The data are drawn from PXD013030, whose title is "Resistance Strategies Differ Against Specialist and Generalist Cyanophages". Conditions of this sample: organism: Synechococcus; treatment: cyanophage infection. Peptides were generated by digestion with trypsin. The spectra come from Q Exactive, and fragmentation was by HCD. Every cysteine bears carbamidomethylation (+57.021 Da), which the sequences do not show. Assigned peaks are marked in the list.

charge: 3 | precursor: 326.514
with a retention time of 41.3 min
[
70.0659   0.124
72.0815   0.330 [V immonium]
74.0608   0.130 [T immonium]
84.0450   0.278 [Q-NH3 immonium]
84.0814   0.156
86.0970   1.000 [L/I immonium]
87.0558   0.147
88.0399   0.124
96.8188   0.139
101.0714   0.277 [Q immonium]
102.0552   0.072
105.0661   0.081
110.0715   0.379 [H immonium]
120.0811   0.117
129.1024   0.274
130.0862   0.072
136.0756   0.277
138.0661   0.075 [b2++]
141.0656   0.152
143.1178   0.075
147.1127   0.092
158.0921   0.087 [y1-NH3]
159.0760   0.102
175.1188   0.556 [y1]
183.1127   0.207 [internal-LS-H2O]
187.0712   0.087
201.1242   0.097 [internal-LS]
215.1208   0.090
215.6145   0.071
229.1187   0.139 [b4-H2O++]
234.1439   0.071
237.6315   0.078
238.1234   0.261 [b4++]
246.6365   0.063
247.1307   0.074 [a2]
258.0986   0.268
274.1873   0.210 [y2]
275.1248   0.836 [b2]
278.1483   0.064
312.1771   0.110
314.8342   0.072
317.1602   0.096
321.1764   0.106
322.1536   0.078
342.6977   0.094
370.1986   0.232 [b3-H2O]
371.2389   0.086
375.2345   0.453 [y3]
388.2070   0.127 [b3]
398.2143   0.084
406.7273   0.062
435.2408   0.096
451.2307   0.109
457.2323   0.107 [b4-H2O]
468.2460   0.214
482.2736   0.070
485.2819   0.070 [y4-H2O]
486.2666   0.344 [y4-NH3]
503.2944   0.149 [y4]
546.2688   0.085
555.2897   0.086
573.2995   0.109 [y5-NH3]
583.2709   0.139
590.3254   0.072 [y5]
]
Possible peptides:
1) HHLSQTVR: secure, 99%
Modified residues: none
Formula: C41H68N16O12
Bonds covered: 6 of 7
Order not fixed by the main ion series: none